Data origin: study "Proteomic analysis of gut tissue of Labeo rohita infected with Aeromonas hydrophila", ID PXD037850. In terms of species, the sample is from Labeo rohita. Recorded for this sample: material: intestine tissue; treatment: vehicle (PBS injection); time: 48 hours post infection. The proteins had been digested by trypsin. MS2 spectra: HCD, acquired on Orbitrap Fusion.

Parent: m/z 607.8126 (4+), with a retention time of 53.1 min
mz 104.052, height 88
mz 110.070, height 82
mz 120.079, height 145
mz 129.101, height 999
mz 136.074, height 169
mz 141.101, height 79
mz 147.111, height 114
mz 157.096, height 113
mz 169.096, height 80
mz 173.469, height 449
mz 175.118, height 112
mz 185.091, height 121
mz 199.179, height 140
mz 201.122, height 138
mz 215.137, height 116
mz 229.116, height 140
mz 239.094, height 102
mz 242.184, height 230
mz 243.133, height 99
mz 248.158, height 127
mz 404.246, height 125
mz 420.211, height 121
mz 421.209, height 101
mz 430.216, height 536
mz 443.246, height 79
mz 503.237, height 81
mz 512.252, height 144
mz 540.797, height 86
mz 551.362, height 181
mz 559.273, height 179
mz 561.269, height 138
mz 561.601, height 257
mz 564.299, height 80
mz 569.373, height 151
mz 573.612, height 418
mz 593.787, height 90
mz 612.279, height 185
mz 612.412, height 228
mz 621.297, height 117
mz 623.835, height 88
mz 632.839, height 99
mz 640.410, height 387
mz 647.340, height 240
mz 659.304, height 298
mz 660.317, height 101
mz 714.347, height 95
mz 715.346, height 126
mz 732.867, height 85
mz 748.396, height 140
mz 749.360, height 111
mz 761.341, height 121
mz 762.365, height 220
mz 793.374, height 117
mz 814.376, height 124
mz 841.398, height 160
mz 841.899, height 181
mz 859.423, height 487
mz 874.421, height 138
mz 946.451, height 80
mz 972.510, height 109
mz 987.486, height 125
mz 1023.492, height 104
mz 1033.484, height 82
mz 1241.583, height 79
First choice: LKPASGRPLC[+57.0215]PSMSSPDGWGVTK (probable, 90%)
Chemical formula: C105H170N30O32S2 | Monoisotopic mass: 2427.2039 Da | Precursor mass error: +7.2 ppm | Matched intensity: 35% | Bonds covered: 11 of 22 | Precursor neutral mass: 2427.221 Da | Residues the ladder does not order: L1-K2, P3-C10, P11-S12, G18-W19, G20-V21
Explained peaks:
- imm. M, 104.052
- y1-H2O+, 129.101
- y1+, 147.111
- b2+, 242.184
- y2+, 248.158
- y4+, 404.246
- y8-H2O++, 421.209
- y8++, 430.216
- b10++, 540.797
- b12-H2O++, 623.835
- b12++, 632.839
- y6+, 647.340
- b14-H2O++, 732.867
- y7+, 762.365
- y8+, 859.423
- y9+, 946.451
- y10+, 1033.484